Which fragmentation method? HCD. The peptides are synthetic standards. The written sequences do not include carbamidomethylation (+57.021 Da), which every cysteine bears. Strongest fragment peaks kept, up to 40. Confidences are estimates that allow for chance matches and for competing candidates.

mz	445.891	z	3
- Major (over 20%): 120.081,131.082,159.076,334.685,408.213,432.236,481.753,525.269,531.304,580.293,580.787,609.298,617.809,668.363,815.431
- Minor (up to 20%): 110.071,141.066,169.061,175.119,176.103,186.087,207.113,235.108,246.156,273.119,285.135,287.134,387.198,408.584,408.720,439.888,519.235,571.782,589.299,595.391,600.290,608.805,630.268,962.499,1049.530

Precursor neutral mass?
1334.651 Da, from (m/z − 1.00728) × 3.

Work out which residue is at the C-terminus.
Arginine, symbol R.

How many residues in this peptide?
It contains 11 residues.

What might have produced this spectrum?
TGQSFFHVWAR
P(correct): 99%
Runners-up: none

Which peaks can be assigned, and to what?
| m/z | ion |
|---|---|
| 175.119 | y1 |
| 246.156 | y2 |
| 432.236 | y3 |
| 531.304 | y4 |
| 668.363 | y5 |
| 334.685 | y5++ |
| 815.431 | y6 |
| 962.499 | y7 |
| 481.753 | y7++ |
| 1049.530 | y8 |
| 525.269 | y8++ |
| 589.299 | y9++ |
| 617.809 | y10++ |
| 159.076 | b2 |
| 287.134 | b3 |
| 580.293 | y9-H2O++ |
| 580.787 | y9-NH3++ |
| 608.805 | y10-H2O++ |
| 609.298 | y10-NH3++ |
| 141.066 | b2-H2O |
| 131.082 | a2 |
| 439.888 | precursor-H2O+++ |
| 186.087 | int GQ |
| 207.113 | int SF-CO |
| 235.108 | int SF |
| 273.119 | int GQS |
| 285.135 | int FH |
| 519.235 | int SFFH |
| 110.071 | immonium H |
| 120.081 | immonium F |

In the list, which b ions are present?
b2 and b3.

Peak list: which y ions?
y1, y2, y3, y4, y5, y6, y7, y8, y9 and y10.

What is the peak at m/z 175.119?
The peak at m/z 175.119 is y1: the last residue (R), charge 1+.